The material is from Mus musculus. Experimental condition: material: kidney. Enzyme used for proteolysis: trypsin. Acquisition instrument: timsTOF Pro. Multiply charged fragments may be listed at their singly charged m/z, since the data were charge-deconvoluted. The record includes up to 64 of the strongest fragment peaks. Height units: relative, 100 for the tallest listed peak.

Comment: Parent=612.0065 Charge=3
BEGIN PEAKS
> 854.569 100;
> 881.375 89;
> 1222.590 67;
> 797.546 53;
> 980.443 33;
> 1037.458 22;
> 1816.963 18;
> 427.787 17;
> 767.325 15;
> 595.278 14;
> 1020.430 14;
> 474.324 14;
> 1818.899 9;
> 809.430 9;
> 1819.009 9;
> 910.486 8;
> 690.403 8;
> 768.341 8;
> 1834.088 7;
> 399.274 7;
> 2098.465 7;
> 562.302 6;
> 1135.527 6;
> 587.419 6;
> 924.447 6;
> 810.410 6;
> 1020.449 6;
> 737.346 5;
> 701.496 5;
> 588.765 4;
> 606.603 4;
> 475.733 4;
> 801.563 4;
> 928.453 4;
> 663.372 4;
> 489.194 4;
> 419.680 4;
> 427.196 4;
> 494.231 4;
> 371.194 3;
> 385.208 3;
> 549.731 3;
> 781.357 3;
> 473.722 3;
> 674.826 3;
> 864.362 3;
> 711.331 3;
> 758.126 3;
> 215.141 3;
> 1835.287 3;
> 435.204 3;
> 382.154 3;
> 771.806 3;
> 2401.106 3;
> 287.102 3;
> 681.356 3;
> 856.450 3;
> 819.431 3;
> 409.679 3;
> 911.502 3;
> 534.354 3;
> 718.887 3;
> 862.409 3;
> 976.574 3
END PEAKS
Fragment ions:
474.32	y(3)
587.42	y(4)
797.55	y(6)
399.27	y(6)++
854.57	y(7)
427.79	y(7)++
534.35	y(9)++
494.23	b(4)
595.28	b(5)
767.33	b(7)
881.38	b(8)
980.44	b(9)
1037.46	b(10)
864.36	b(8)-NH3
1020.43	b(10)-NH3
Proposed sequence: HNELTGDNVGPLILKK[hydroxyisobutyryl], uncertain / HNELTGDNVGPLILK[hydroxyisobutyryl]K, outside chance
The peaks do not settle the modification site.
Precursor neutral mass: 1832.998 Da